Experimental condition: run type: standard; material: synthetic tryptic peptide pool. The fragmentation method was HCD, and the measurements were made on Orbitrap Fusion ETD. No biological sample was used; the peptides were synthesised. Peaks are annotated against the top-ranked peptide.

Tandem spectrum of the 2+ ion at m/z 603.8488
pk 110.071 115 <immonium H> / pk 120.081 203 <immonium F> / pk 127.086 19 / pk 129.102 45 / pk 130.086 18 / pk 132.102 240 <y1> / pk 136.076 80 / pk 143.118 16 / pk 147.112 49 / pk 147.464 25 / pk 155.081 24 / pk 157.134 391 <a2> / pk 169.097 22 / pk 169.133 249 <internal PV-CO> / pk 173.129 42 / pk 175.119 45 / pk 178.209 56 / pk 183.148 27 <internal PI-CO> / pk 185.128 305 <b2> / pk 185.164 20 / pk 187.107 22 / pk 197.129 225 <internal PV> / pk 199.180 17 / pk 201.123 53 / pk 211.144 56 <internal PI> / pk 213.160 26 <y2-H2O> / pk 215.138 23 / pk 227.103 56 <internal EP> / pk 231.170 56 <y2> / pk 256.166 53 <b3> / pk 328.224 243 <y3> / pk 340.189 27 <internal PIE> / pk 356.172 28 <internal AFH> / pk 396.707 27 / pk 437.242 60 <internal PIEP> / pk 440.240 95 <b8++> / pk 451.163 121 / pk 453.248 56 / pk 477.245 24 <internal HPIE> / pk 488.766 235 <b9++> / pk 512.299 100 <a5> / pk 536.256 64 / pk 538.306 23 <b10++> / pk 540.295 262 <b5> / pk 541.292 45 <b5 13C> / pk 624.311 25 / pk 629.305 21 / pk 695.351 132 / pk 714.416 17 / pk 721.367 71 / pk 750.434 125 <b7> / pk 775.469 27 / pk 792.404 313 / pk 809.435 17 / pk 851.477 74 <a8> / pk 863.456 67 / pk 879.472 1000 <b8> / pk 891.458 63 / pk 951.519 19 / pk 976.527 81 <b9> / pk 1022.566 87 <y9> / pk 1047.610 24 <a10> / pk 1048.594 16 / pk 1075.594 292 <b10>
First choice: ALAFHPIEPVL (99%)
Modified residues: none; Molecular formula: C59H91N13O14; Error: +1.8 ppm; Matched intensity: 75%; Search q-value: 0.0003; Measured neutral mass: 1205.683 Da; Residues the ladder does not order: A1-L2, F4-H5, P6-I7